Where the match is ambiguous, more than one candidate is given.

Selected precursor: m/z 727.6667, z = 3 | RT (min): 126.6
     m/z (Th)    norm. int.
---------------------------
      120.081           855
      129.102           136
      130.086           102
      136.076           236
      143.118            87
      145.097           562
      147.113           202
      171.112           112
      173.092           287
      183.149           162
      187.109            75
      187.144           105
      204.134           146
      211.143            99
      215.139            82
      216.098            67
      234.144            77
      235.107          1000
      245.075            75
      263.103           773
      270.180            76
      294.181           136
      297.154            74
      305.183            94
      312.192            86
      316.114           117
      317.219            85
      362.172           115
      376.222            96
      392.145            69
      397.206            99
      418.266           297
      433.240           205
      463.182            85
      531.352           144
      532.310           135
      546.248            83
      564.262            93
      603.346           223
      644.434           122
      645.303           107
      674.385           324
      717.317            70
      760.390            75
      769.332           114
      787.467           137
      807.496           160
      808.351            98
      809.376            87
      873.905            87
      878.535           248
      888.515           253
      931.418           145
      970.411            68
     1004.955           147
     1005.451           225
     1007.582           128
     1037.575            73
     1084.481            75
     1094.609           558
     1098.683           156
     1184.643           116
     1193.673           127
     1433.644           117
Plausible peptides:
1. TAFDEAIAELDTLNEESYK with a sodium ion in place of a proton (+21.982 Da) (unlocalised), low
Identified fragments: imm F at 120.08; a2 at 145.10; b2 at 173.09; imm Y at 136.08; y17²⁺ iso1 at 1005.45; y1 at 147.11; y17²⁺ at 1004.96; y16²⁺ at 931.42; y1-H2O at 129.10; y12 at 1433.64; int(DEA) at 316.11; y6 at 769.33; y1-NH3 at 130.09; y3 at 397.21; y14²⁺ at 809.38; y15²⁺ at 873.91; int(AFDE) at 463.18; y12²⁺ at 717.32; int(FDE) at 392.15

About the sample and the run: The origin of the sample is Mus musculus. FASP digestion (TCEP reduction, iodoacetamide alkylation, trypsin/LysC), C18 StageTip desalting; nanoLC on 50 cm C18 column, 150 min gradient, Orbitrap Exploris 480, data-dependent HCD acquisition, label-free quantification. The protease used was trypsin. Acquired on Orbitrap Exploris 480 with HCD.